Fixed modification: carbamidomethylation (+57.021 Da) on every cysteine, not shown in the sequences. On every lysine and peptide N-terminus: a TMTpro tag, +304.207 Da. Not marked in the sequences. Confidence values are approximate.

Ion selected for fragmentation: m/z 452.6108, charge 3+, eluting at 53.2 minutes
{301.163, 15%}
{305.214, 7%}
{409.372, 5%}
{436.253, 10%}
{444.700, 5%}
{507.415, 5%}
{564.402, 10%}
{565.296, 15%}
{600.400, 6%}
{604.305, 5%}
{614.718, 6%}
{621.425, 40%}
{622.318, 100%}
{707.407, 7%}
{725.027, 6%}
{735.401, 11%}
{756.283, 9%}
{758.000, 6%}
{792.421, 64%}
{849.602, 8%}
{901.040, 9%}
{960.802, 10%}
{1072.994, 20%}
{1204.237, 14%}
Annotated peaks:
305.214 → cleaved tag
436.253 → b1
564.402 → y2
565.296 → b2
604.305 → b3-18
621.425 → y3
622.318 → b3
707.407 → a4
735.401 → b4
792.421 → b5
First choice: MEGIGLK
ID confidence: 99%
Close rivals: none
Modified residues: only the fixed ones
Elemental formula: C48[13C]14H108N10[15N]4O16S
Theoretical neutral mass: 1354.8140 Da
Precursor mass error: -2.5 ppm
Intensity explained: 68%
Organism: Homo sapiens
Residues whose order the peaks leave open: L6-K7

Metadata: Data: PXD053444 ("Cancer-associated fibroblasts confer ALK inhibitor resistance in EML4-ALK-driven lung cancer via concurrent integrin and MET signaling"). Organism(s): Homo sapiens. Sample details: run type: fraction series; extract: whole proteome (no phospho-enrichment); tmt channels: vehicle (DMSO) or ALK inhibitor (AL1), monoculture or coculture with fibroblasts, 4 replicates each; fraction: 19. The proteins had been digested by trypsin. Spectra were acquired on Q Exactive.